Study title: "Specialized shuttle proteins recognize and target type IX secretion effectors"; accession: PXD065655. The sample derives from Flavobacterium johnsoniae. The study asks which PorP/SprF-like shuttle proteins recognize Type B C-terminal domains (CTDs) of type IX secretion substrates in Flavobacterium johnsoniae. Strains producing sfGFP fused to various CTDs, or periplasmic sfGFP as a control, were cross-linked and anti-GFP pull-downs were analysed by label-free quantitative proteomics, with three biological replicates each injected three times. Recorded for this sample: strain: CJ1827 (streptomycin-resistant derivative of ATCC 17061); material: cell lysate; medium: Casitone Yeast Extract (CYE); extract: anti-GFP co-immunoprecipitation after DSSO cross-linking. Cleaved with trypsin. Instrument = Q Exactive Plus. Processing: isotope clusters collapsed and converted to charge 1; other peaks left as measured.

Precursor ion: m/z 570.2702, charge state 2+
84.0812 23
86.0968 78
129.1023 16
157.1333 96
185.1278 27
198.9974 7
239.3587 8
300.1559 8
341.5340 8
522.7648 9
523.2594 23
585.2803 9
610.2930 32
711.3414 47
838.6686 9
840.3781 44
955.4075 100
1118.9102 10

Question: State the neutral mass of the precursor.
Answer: That works out to 1138.526 Da: (m/z − 1.00728) × 2.

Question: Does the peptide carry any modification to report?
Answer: No modification to report.

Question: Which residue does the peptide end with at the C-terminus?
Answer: Arginine (R).

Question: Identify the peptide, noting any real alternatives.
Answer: ALDETSGYQR
Probability: 99%

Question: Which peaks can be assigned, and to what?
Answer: 86.10 imm(L/I), 157.13 a2, 185.13 b2, 300.16 b3, 523.26 y4, 610.29 y5, 711.34 y6, 840.38 y7, 955.41 y8

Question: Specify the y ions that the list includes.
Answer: y4, y5, y6, y7 and y8.